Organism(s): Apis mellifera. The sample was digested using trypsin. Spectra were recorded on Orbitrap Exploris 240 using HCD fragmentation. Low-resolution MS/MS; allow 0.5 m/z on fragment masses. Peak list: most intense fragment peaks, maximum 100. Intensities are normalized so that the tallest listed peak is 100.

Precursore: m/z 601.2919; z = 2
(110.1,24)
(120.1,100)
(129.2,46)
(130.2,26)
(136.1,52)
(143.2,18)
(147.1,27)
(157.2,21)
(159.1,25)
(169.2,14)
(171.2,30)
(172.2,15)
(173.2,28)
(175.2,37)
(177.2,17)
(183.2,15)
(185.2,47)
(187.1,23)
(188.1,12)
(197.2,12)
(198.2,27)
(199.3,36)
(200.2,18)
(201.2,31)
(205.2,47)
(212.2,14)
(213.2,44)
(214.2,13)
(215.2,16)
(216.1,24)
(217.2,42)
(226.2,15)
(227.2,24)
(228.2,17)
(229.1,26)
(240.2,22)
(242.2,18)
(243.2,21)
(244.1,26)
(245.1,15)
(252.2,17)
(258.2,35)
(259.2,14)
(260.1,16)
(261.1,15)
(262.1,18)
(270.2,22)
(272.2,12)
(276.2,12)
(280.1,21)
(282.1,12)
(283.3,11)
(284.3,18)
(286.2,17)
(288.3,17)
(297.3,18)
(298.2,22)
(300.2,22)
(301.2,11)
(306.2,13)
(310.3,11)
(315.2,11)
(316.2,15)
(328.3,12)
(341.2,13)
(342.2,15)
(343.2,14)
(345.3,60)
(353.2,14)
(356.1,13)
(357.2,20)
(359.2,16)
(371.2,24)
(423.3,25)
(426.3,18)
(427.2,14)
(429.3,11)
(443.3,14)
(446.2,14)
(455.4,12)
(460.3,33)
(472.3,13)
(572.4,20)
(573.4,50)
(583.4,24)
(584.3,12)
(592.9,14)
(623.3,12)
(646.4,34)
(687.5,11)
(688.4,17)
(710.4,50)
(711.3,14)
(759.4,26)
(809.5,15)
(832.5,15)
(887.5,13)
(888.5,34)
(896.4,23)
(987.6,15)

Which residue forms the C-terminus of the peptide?
K, lysine.

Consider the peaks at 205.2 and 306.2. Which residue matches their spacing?
With a residue mass of 101.0, threonine (T) matches the gap of 101.0.

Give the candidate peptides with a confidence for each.
FGTSVSSLM[Oxidation]EK
Certainty: very high

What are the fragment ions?
129.2 (y1-H2O) | 147.1 (y1) | 177.2 (a2) | 187.1 (b2-H2O) | 205.2 (b2) | 276.2 (y2) | 288.3 (b3-H2O) | 306.2 (b3) | 423.3 (y3) | 623.3 (y5) | 710.4 (y6) | 711.3 (y6 13C) | 809.5 (y7) | 896.4 (y8)